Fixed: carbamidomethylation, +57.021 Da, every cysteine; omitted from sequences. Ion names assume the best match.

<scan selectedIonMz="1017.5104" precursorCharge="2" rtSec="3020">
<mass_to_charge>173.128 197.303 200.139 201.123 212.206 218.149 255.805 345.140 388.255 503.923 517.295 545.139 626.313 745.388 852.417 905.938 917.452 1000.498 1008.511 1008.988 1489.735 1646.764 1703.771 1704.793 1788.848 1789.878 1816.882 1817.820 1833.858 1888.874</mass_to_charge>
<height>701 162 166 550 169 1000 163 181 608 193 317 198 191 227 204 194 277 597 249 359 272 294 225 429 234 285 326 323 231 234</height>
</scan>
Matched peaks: y2 218.149; a2 173.128; y4 388.255; b9 1000.498; b2 201.123; p-NH3²⁺ 1008.988; b17 1816.882; y5 517.295; b15 1646.764; y17²⁺ 917.452; p-H2O²⁺ 1008.511; y14²⁺ 745.388; b16 1703.771; TQD internal 345.140; y2-H2O 200.139
Proposed peptide: TVTQDEGIRPSTTMEGLAK
Confidence: good, 90%
Modified residues: none
Formula: C84H144N24O32S
Monoisotopic mass: 2033.0099 Da
Mass error: -1.8 ppm
Intensity explained: 64%
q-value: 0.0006
From protein: 3-ketoacyl-CoA thiolase, peroxisomal (ACAA1, P09110)
Location: 241-259
Neutral mass: 2033.006 Da

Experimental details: The biological material was derived from Homo sapiens. The sample: material: retinal pigment epithelium, organelle-enriched fraction; clinical group: early AMD (Minnesota Grading System stage 2). Enzyme used for proteolysis: trypsin. Acquired on Orbitrap Fusion Lumos.